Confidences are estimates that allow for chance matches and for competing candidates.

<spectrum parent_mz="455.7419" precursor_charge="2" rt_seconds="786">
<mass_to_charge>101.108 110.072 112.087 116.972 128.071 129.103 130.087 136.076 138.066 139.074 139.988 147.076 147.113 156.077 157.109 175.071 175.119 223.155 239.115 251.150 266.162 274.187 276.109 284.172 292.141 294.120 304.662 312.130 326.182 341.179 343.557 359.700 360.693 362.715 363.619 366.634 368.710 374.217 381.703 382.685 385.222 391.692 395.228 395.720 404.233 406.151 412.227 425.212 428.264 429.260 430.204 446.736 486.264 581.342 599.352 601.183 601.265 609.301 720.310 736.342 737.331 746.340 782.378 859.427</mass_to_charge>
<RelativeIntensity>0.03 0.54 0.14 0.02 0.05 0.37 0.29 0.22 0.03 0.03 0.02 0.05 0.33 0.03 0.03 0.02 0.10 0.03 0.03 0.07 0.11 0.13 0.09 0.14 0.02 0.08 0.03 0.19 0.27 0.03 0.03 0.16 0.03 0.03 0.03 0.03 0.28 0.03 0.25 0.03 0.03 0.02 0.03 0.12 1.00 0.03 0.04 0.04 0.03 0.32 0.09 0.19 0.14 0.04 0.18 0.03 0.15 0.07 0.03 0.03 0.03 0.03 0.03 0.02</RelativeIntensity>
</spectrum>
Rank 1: SSHLTTHK (prob. 0.50); SSHITTHK (prob. 0.50)
What each peak is (top candidate):
y1: 147.113
y2: 284.172
y3: 385.222
y4: 486.264
y5: 599.352
y6 2+: 368.710
y7 2+: 412.227
b2: 175.071
b3: 312.130
b4: 425.212
b7 2+: 382.685
y1-H2O: 129.103
y1-NH3: 130.087
y2-H2O: 266.162
y5-H2O: 581.342
y6-H2O 2+: 359.700
b3-H2O: 294.120
b6-H2O: 609.301
a2: 147.076
precursor-H2O 2+: 446.736
imm K: 101.108
imm H: 110.072

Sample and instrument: This one is from Homo sapiens. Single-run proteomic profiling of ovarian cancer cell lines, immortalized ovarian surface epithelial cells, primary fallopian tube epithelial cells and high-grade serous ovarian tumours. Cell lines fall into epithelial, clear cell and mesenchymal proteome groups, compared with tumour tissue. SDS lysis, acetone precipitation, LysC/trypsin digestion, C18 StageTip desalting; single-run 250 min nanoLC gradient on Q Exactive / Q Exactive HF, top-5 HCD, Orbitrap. Conditions of this sample: material: cell line; strain: OVISE. Fragmentation mode: HCD.